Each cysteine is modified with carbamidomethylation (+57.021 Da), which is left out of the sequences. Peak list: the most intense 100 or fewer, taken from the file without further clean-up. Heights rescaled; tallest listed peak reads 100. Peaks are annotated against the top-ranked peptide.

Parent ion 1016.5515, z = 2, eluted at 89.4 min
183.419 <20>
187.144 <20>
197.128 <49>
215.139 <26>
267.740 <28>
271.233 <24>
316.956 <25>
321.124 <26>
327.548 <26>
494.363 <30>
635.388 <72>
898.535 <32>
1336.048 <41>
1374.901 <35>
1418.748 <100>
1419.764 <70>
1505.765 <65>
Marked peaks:
187.144 a2
197.128 b2-18
215.139 b2
635.388 y5
1418.748 y12
1505.765 y13
Candidate: LTLAGASPETVELDFLLSR, low, 60%

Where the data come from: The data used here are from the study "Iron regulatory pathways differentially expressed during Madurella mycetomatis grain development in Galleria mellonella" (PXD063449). Species sampled: Madurella mycetomatis. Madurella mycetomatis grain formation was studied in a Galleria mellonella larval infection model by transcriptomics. The sample: strain: MM55; material: mycelia; treatment: iron limitation; time: 7 days; medium: iron-deplete yeast nitrogen base with glucose and glutamine, pH 6.5; extract: SDS lysate, FASP tryptic digest. Digested with trypsin. For these measurements the instrument was Q Exactive and fragmentation was done by HCD.